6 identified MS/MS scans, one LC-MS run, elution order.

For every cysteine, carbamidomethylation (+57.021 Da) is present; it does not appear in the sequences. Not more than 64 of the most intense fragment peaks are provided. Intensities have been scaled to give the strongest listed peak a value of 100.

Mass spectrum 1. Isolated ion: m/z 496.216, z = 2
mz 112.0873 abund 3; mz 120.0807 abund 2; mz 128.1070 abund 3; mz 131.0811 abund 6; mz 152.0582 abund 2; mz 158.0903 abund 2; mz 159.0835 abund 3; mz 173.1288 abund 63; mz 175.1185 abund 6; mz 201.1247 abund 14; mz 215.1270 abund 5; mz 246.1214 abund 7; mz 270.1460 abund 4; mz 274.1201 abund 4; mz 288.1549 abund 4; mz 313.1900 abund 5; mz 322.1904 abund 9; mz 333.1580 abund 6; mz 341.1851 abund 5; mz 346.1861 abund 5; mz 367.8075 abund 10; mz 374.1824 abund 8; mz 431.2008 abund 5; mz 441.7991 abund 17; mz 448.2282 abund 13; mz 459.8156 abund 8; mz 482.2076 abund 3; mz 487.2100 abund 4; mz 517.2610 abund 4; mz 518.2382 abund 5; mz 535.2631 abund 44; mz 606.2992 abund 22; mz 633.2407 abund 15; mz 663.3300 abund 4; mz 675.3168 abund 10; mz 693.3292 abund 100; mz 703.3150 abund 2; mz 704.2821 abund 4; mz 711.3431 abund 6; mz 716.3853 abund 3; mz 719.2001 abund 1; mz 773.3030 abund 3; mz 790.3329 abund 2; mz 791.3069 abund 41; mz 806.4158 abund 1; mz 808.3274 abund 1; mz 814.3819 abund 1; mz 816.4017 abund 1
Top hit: SLSASGS(+79.97)FR [90%]; SLSAS(+79.97)GSFR [5%]
Bonds covered: 5 of 8 | Residues the ladder does not order: S1-L2, S5-S7
Peak annotations (best match): imm. R-NH3 at 112.0873 | imm. F at 120.0807 | y1-NH3 at 158.0903 | a2 at 173.1288 | y1 at 175.1185 | b2 at 201.1247 | b3-H2O at 270.1460 | b3 at 288.1549 | y2 at 322.1904 | b4-H2O at 341.1851 | y4-H3PO4 at 448.2282 | p-H2O++ at 487.2100 | y5-H3PO4 at 535.2631 | y6-H3PO4 at 606.2992 | y5 at 633.2407 | y7-H3PO4 at 693.3292 | y6 at 704.2821 | y7-H2O at 773.3030 | y7 at 791.3069 | y8-H3PO4 at 806.4158

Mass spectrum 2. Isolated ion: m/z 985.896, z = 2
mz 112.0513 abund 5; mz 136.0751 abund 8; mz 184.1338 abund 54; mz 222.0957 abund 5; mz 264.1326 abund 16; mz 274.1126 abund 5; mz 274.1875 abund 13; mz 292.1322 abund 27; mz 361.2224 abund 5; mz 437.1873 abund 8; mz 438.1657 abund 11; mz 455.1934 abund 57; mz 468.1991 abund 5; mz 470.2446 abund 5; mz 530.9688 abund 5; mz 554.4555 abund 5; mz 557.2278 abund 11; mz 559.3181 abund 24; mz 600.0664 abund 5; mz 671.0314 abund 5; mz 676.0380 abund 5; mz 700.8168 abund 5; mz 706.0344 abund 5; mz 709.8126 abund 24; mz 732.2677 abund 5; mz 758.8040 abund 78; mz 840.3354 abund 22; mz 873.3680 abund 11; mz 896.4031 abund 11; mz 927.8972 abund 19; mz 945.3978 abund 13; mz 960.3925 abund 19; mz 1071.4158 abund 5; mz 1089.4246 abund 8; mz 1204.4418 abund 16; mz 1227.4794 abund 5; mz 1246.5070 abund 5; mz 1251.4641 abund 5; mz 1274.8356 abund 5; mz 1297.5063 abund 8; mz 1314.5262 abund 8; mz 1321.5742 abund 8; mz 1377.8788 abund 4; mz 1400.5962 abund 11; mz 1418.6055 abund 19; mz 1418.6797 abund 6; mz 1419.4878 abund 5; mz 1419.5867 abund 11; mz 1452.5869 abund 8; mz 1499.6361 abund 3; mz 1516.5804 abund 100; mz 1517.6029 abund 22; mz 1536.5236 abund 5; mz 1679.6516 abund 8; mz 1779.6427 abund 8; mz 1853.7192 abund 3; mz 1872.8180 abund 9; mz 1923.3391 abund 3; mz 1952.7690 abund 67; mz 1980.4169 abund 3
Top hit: QYYPSQDESM(+15.99)S(+79.97)PTSVR [85%]; QYYPSQDES(+79.97)M(+15.99)SPTSVR [15%]
Bonds covered: 9 of 15 | Residues the ladder does not order: Q1-Y2, P4-Q6, M10-S11, P12-T13, V15-R16
Peak annotations (best match): imm. Y at 136.0751 | a2 at 264.1326 | y2 at 274.1875 | b2 at 292.1322 | y3 at 361.2224 | b3-H2O at 437.1873 | b3-NH3 at 438.1657 | b3 at 455.1934 | y5 at 559.3181 | y13-H3PO4++ at 709.8126 | y13++ at 758.8040 | y14++ at 840.3354 | y7 at 873.3680 | y8 at 960.3925 | y9-H2O at 1071.4158 | y9 at 1089.4246 | y10 at 1204.4418 | b10-H2O at 1227.4794 | y11-H2O at 1314.5262 | y12-H3PO4 at 1321.5742 | y13-H3PO4 at 1418.6055 | y13 at 1516.5804 | y14 at 1679.6516 | b15-NH3 at 1779.6427

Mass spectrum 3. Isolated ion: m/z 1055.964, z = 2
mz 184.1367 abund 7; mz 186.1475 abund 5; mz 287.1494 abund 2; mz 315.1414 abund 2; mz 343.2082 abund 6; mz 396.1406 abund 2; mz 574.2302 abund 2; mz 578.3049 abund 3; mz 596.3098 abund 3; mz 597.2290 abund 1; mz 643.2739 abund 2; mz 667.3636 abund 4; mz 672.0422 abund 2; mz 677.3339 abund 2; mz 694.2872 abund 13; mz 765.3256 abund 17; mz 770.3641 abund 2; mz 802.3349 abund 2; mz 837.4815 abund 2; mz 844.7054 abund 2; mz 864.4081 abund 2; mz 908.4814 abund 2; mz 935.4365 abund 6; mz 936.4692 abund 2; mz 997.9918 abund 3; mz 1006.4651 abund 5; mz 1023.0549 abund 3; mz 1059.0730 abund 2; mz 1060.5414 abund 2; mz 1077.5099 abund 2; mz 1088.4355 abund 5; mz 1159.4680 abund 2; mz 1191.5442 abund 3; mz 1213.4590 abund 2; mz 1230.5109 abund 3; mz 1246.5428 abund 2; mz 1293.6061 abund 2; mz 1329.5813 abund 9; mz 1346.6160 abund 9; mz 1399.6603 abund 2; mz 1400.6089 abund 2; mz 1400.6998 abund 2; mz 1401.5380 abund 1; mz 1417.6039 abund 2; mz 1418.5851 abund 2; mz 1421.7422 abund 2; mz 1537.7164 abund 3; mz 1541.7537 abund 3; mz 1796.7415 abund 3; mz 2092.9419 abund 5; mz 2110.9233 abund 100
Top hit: QWSGDSGTTNAAAVAPSS(+79.97)PAR [85%]; QWSGDSGTTNAAAVAPS(+79.97)SPAR [15%]
Bonds covered: 11 of 20 | Residues the ladder does not order: Q1-W2, S3-D5, S6-T9, S17-S18, P19-R21
Peak annotations (best match): a2 at 287.1494 | b2 at 315.1414 | y3 at 343.2082 | b5 at 574.2302 | y6-H3PO4 at 596.3098 | y5 at 597.2290 | y7-H3PO4 at 667.3636 | y6 at 694.2872 | y7 at 765.3256 | y8 at 864.4081 | y10-H3PO4 at 908.4814 | y9 at 935.4365 | y10 at 1006.4651 | y11 at 1077.5099 | b11-NH3 at 1088.4355 | b12-NH3 at 1159.4680 | y12 at 1191.5442 | b13-NH3 at 1230.5109 | b14-NH3 at 1329.5813 | b14 at 1346.6160 | b15-NH3 at 1400.6089 | y16 at 1537.7164 | p at 2110.9233

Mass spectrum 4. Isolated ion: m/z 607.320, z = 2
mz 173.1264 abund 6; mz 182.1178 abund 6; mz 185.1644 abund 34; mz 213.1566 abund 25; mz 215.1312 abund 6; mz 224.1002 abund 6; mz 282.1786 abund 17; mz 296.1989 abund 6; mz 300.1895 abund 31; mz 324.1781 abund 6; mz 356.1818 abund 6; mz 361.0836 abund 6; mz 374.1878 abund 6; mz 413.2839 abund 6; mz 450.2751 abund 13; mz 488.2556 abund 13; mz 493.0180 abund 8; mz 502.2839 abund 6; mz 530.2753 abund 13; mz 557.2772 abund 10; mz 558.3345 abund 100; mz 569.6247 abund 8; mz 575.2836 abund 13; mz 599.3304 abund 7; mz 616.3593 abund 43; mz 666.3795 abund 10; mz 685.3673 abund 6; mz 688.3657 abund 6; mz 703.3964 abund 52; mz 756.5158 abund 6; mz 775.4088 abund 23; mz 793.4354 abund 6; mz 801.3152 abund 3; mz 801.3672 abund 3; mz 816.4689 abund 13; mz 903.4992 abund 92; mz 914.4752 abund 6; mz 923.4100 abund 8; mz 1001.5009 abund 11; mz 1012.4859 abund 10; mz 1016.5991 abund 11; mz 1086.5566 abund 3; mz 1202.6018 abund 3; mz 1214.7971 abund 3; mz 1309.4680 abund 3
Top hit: VLSLSPS(+79.97)FRK [90%]; VLSLS(+79.97)PSFRK [5%]
Bonds covered: 4 of 9 | Residues the ladder does not order: V1-L2, S5-S7, F8-K10
Peak annotations (best match): a2 at 185.1644 | b2 at 213.1566 | b3-H2O at 282.1786 | b3 at 300.1895 | b4 at 413.2839 | y3 at 450.2751 | p-H3PO4++ at 558.3345 | y5-H3PO4 at 616.3593 | b7-H3PO4 at 666.3795 | y6-H3PO4 at 703.3964 | y6 at 801.3672 | y7-H3PO4 at 816.4689 | y8-H3PO4 at 903.4992 | y8 at 1001.5009 | y9-H3PO4 at 1016.5991

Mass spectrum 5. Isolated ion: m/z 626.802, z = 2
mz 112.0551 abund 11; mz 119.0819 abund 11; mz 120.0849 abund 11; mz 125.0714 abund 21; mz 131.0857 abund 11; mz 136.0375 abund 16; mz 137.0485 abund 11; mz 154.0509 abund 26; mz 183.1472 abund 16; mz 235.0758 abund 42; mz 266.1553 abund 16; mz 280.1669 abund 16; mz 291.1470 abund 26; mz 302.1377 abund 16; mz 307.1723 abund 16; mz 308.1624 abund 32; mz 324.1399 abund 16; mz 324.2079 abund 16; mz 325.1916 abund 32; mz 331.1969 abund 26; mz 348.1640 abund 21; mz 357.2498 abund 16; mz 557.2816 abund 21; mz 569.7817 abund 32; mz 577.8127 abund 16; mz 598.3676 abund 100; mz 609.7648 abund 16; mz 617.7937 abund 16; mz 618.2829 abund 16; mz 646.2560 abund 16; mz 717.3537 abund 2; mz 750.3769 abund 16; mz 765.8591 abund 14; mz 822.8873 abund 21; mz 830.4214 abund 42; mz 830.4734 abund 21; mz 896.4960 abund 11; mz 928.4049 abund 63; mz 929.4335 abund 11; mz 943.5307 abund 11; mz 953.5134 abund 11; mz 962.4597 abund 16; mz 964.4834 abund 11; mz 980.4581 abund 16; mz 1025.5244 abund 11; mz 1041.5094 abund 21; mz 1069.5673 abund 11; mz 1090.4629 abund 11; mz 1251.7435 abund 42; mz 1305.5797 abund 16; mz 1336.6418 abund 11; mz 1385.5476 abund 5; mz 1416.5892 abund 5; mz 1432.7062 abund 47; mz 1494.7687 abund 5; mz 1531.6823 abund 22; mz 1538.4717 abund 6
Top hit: NPIYS(+79.97)PGSPIK [95%]
Bonds covered: 5 of 10 | Protein's organism: Arabidopsis thaliana | Residues the ladder does not order: Y4-S5, P6-S8, P9-K11
Peak annotations: b3-H2O at 307.1723 | b3-NH3 at 308.1624 | b3 at 325.1916 | y3 at 357.2498 | b5-H3PO4 at 557.2816 | y10++ at 569.7817 | p-H3PO4++ at 577.8127 | y6 at 598.3676 | p-H2O++ at 617.7937 | p-NH3++ at 618.2829 | y8 at 928.4049 | y9-H3PO4 at 943.5307 | y9 at 1041.5094

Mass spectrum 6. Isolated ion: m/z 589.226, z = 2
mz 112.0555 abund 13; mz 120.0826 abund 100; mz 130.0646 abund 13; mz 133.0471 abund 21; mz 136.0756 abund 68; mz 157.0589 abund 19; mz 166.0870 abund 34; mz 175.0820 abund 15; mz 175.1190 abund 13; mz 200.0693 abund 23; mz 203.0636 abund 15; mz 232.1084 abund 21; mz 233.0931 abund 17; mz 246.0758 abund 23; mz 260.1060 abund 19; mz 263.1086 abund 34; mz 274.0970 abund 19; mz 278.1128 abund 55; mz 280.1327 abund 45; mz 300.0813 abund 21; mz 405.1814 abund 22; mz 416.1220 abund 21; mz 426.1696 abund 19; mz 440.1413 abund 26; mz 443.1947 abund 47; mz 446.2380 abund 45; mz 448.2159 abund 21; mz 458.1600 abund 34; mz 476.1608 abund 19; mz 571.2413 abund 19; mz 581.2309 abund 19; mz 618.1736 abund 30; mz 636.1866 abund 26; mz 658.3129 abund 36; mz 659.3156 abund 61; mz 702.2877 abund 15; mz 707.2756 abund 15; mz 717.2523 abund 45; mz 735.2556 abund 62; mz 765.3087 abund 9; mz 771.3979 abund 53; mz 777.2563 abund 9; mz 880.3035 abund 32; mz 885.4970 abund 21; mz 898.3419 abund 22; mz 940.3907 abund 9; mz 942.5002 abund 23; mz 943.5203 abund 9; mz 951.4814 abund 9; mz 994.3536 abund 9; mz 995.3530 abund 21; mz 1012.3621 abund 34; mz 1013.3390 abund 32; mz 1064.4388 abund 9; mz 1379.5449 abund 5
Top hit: SDDGTCVYNF [99%]
Bonds covered: 6 of 9 | Protein's organism: Arabidopsis thaliana | Residues the ladder does not order: S1-D2, D3-T5
Peak annotations: imm. F at 120.0826 | imm. Y at 136.0756 | y1 at 166.0870 | b2 at 203.0636 | internal CV-CO at 232.1084 | internal CV at 260.1060 | internal YN at 278.1128 | y2 at 280.1327 | b3-H2O at 300.0813 | y3-NH3 at 426.1696 | y3 at 443.1947 | b5-H2O at 458.1600 | b5 at 476.1608 | b6-H2O at 618.1736 | b6 at 636.1866 | y5 at 702.2877 | b7-H2O at 717.2523 | b7 at 735.2556 | b8-H2O at 880.3035 | b8 at 898.3419 | b9-H2O at 994.3536 | b9-NH3 at 995.3530 | b9 at 1012.3621

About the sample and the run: Sample species: Arabidopsis thaliana. Enzyme used for proteolysis: trypsin. What were the spectra measured on? TripleTOF 5600.